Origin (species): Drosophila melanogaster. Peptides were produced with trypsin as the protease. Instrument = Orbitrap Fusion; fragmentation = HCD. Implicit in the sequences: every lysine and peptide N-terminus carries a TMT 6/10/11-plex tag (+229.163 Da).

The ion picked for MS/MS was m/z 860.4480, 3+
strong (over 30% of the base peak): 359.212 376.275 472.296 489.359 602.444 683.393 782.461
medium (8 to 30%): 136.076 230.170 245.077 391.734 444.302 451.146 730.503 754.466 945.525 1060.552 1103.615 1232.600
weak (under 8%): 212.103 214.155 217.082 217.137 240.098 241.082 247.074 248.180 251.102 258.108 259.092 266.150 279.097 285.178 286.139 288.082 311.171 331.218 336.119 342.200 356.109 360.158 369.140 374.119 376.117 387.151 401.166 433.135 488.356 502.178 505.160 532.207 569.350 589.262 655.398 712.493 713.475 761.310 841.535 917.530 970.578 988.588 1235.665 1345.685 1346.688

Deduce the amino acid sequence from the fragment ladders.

Precursor at m/z 860.4480 and 3+, hence neutral mass 2578.322 Da.

y series, C-terminal end first, starting from the mass of water plus a proton (19.018):
y1 376.275: +357.257 = K(+229.16)
y2 489.359: +113.084 = L/I
y3 602.444: +113.085 = L/I
y4 730.503: +128.059 = Q
y6 988.588: +258.085 = perhaps E + E
y7 1103.615: +115.027 = D
Last y -> MH+ (whole peptide): 1475.71 = residues not identified by this step

b series, read from the N-terminus, starting from a proton (1.007):
b1 359.212: +358.205 = E with the terminal +229.16
b2 472.296: +113.084 = L/I
b3 569.350: +97.054 = P
b4 683.393: +114.043 = N
b5 782.461: +99.068 = V
b6 945.525: +163.064 = Y
b7 1060.552: +115.027 = D
b9 1232.600: +172.048 = possibly D + G
b10 1345.685: +113.085 = L/I

Given the precursor mass, the b ion at 1345.685 and the y ion at 1103.615 break bonds that are 131.04 apart: M

Result: ELPNVYD(172.048 Da)LMD(258.085 Da)QLLK, incomplete where a mass is shown. Any L could be I.

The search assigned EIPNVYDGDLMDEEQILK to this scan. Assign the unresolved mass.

172.048: GD, 172.048 by calculation
258.085: EE, 258.085 by calculation
Peptide mass: 2578.324 Da (calculated).

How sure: 0.99
Fragment annotation:
mz,ion
136.076,immonium Y
212.103,int(PN)
217.082,int(DE-CO)
230.170,whole tag
240.098,int(EQ-H2O)
241.082,int(EE-H2O)
245.077,int(DE)
247.074,int(MD)
251.102,int(YD-CO)
258.108,int(EQ)
259.092,int(EE)
279.097,int(YD)
286.139,int(GDL)
288.082,int(DGD)
311.171,int(PNV)
331.218,a1
336.119,int(YDG)
356.109,int(DEE-H2O)
359.212,b1
360.158,int(DLM)
369.140,int(EEQ-H2O)
374.119,int(DEE)
376.117,int(MDE)
376.275,y1
387.151,int(EEQ)
401.166,int(DGDL)
444.302,a2
451.146,int(YDGD)
472.296,b2
489.359,y2
502.178,int(DEEQ)
505.160,int(MDEE)
569.350,b3
589.262,int(PNVYD)
602.444,y3
655.398,a4
683.393,b4
712.493,y4-H2O
713.475,y4-NH3
730.503,y4
754.466,a5
782.461,b5
841.535,y5-H2O
917.530,a6
945.525,b6
970.578,y6-H2O
988.588,y6
1060.552,b7
1103.615,y7
1232.600,b9
1345.685,b10
1346.688,b10 M+1